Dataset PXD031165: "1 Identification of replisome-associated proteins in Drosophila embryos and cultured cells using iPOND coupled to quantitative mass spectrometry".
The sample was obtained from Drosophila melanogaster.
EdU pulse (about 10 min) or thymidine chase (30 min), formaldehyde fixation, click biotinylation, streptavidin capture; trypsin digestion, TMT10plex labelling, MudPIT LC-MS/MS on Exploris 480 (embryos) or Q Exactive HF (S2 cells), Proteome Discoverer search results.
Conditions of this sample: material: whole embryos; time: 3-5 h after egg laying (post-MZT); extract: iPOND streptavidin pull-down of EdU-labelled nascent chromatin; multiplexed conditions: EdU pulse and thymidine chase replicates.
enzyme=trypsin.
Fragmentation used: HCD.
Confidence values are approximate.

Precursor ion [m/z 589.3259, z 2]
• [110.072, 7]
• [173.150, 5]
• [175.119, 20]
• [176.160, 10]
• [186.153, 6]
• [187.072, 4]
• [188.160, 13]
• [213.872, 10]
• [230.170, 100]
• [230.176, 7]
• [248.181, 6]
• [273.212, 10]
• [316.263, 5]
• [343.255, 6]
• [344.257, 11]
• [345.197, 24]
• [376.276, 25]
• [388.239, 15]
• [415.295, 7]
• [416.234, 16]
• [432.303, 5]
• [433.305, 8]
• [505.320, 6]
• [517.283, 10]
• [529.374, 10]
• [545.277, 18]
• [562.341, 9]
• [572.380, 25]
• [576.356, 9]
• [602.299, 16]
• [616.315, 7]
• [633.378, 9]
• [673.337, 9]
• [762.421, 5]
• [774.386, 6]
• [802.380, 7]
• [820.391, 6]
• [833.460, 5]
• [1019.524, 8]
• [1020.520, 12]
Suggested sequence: (+229.16)-DAEAGEK(+229.16)
Reliability: 99%
Could also be: none in contention
Modifications: a TMT 6/10/11-plex tag on the N-terminus and a TMT 6/10/11-plex tag on K7 | Formula: C44[13C]8H86N10[15N]2O18 | Calculated monoisotopic mass: 1176.6392 Da | Matched intensity: 55% | Bonds covered: 6 of 6 | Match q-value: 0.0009 | Residues whose order the peaks leave open: none
Marked peaks: 230.17 intact tag | 345.20 b1+ | 376.28 y1+ | 388.24 a2+ | 416.23 b2+ | 505.32 y2+ | 517.28 a3+ | 545.28 b3+ | 562.34 y3+ | 616.32 b4+ | 633.38 y4+ | 673.34 b5+ | 762.42 y5+ | 774.39 a6+ | 802.38 b6+ | 833.46 y6+